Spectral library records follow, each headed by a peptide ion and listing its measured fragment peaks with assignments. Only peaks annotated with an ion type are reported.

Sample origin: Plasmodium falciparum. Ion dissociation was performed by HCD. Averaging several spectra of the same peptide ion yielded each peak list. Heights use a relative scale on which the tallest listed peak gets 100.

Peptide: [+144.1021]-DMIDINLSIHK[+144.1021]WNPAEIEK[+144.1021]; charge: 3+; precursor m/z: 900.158
110.071, 22 "immonium H"
145.108, 26 "tag ion"
169.098, 5 "int PA"
173.129, 12 "int LS-CO"
201.124, 18 "int LS"
212.103, 6 "int NP"
228.134, 11 "int IN"
229.119, 6 "int ID"
260.136, 42 "b1"
291.216, 75 "y1"
298.140, 9 "int PAE"
343.162, 7 "int DIN"
363.183, 9 "a2"
391.178, 51 "b2"
402.248, 11 "y2-H2O"
420.259, 31 "y2"
476.268, 18 "a3"
504.262, 35 "b3"
533.342, 29 "y3"
610.378, 5 "int SIHK[+144.1021]"
619.289, 100 "b4"
662.385, 18 "y4"
701.903, 14 "y9++"
710.384, 7 "int HK[+144.1021]WN"
732.375, 23 "b5"
733.430, 6 "y5"
770.432, 30 "y10++"
784.938, 21 "b11++"
812.468, 5 "y6-H2O"
830.476, 68 "y6"
846.416, 25 "b6"
870.486, 15 "y12++"
870.990, 18 "y12++ iso1"
877.982, 7 "b12++"
894.486, 32 "p-NH3+++"
927.026, 12 "y13++"
935.000, 19 "b13++"
935.498, 31 "b13++ iso1"
944.520, 28 "y7"
959.501, 15 "b7"
984.053, 26 "y14++"
1028.526, 13 "b8-H2O"
1040.595, 30 "y15++"
1046.533, 8 "b8"
1098.110, 26 "y16++"
1130.602, 22 "y8"
1141.596, 7 "b9-H2O"
1154.650, 9 "y17++"
1220.171, 7 "y18++"
1220.677, 12 "y18++ iso1"
1402.794, 7 "y9"
Probability: 99%

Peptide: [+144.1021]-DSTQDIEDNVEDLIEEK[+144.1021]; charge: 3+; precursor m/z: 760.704
145.105, 26 "tag ion"
186.120, 6 "int NV-CO"
201.119, 19 "int DI-CO"
202.078, 3 "int DN-CO"
214.115, 4 "int NV"
215.135, 6 "int IE-CO"
217.078, 4 "int ED-CO"
227.062, 14 "int ED-H2O"
229.114, 12 "int DI"
230.073, 13 "int DN"
243.129, 7 "int IE"
244.088, 5 "int QD"
245.072, 16 "int ED"
260.131, 13 "b1"
291.210, 100 "y1"
340.143, 3 "int DIE-H2O"
341.104, 7 "int EDN-H2O"
344.139, 5 "int VED"
347.163, 6 "b2"
358.155, 8 "int DIE"
359.113, 5 "int EDN"
402.241, 21 "y2-H2O"
420.251, 46 "y2"
430.200, 10 "b3-H2O"
448.209, 12 "b3"
458.181, 3 "int EDNV"
531.283, 26 "y3-H2O"
548.271, 4 "a4"
549.293, 43 "y3"
558.257, 6 "b4-H2O"
576.268, 18 "b4"
662.377, 25 "y4"
673.283, 4 "b5-H2O"
674.269, 4 "b5-NH3"
691.294, 94 "b5"
775.460, 9 "y5"
776.383, 3 "a6"
804.378, 23 "b6"
890.487, 8 "y6"
933.419, 9 "b7"
1001.519, 3 "y7-H2O"
1019.530, 8 "y7"
1048.447, 11 "b8"
1162.488, 9 "b9"
Probability: 99%

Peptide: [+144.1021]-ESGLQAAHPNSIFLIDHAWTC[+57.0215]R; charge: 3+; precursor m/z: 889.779
110.071, 28 "immonium H"
145.109, 26 "tag ion"
158.092, 5 "y1-NH3"
175.118, 7 "y1"
183.112, 7 "int SI-H2O"
200.103, 7 "int QA"
201.123, 6 "int SI"
209.103, 7 "int AH"
212.103, 26 "int PN"
235.119, 12 "int HP"
253.093, 6 "int DH"
281.125, 15 "int PNS-H2O"
299.135, 7 "int PNS"
418.207, 23 "b3"
436.197, 14 "y3"
469.744, 9 "b8++"
503.296, 31 "a4"
531.290, 53 "b4"
575.291, 28 "b10++"
609.802, 44 "b11-H2O++"
618.808, 33 "b11++"
622.277, 32 "y4"
631.354, 8 "a5"
659.349, 80 "b5"
666.346, 31 "b12-H2O++"
693.313, 38 "y5"
712.373, 6 "b6-H2O"
730.386, 79 "b6"
748.884, 14 "b13++"
783.409, 6 "b7-H2O"
801.422, 100 "b7"
805.425, 9 "b14++"
830.373, 86 "y6"
865.428, 17 "y14++"
884.106, 7 "p-NH3+++"
910.486, 14 "a8"
919.479, 8 "b16++"
938.480, 33 "b8"
945.398, 29 "y7"
1058.485, 11 "y8"
1318.637, 6 "y10"
Probability: 99%

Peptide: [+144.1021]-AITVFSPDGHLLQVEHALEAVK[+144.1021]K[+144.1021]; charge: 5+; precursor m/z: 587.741
110.071, 27 "immonium H"
145.108, 19 "tag ion"
216.146, 16 "b1"
291.215, 100 "y1"
329.231, 18 "b2"
367.263, 27 "y4++"
395.252, 16 "y8+++"
407.167, 10 "int PDGH"
412.268, 83 "b3-H2O"
422.779, 11 "y5-H2O++"
430.278, 30 "b3"
431.784, 20 "y5++"
488.326, 63 "y6++"
501.352, 10 "a4"
511.336, 69 "b4-H2O"
520.251, 14 "int PDGHL"
523.844, 77 "y7++"
529.348, 51 "b4"
551.670, 16 "y12+++"
563.412, 21 "y2"
584.140, 11 "p-H2O^5"
584.337, 15 "p-NH3^5"
584.540, 14 "p-NH3^5 iso1"
584.740, 9 "p-NH3^5 iso2"
585.307, 21 "b10++"
589.364, 18 "y13+++"
592.374, 49 "y8++"
633.340, 19 "int PDGHLL"
635.051, 10 "y14+++"
641.850, 15 "b11++"
647.891, 9 "y9-H2O++"
654.059, 14 "y15+++"
656.896, 19 "y9++"
662.481, 10 "y3"
676.415, 33 "b5"
692.400, 10 "y16+++"
706.430, 18 "y10++"
724.750, 24 "y17+++"
733.519, 19 "y4"
745.437, 12 "b6-H2O"
753.762, 17 "y18+++"
761.951, 13 "y11-NH3++"
763.448, 15 "b6"
827.001, 25 "y12++"
862.560, 16 "y5"
883.542, 13 "y13++"
1046.683, 16 "y7"
Probability: 99%

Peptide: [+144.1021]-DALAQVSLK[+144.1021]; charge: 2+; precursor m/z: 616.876
145.109, 35 "tag ion"
200.103, 10 "int AQ"
260.136, 49 "b1"
274.188, 2 "y1-NH3"
291.215, 100 "y1"
303.178, 14 "a2"
331.173, 54 "b2"
404.299, 34 "y2"
416.263, 39 "a3"
444.258, 56 "b3"
473.321, 4 "y3-H2O"
487.300, 3 "a4"
491.331, 63 "y3"
515.295, 38 "b4"
572.390, 3 "y4-H2O"
590.400, 33 "y4"
607.870, 5 "p-H2O++"
608.365, 8 "p-NH3++"
643.354, 31 "b5"
700.448, 6 "y5-H2O"
701.432, 13 "y5-NH3"
718.459, 17 "y5"
742.423, 9 "b6"
789.496, 35 "y6"
811.444, 5 "b7-H2O"
829.454, 3 "b7"
902.580, 8 "y7"
973.617, 10 "y8"
Probability: 99%

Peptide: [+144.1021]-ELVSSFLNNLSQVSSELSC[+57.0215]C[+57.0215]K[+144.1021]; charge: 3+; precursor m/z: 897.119
145.109, 18 "tag ion"
274.152, 11 "b1"
291.215, 100 "y1"
329.181, 19 "int LSQ"
387.236, 17 "b2"
451.246, 27 "y2"
458.310, 8 "a3"
486.305, 29 "b3"
555.330, 8 "b4-H2O"
573.338, 12 "b4"
611.278, 17 "y3"
642.362, 26 "b5-H2O"
660.373, 20 "b5"
698.308, 33 "y4"
789.426, 48 "b6-H2O"
807.435, 18 "b6"
811.393, 18 "y5"
902.508, 25 "b7-H2O"
940.427, 7 "y6"
1027.466, 12 "y7"
1034.566, 7 "b8"
1114.498, 23 "y8"
1148.604, 10 "b9"
Probability: 99%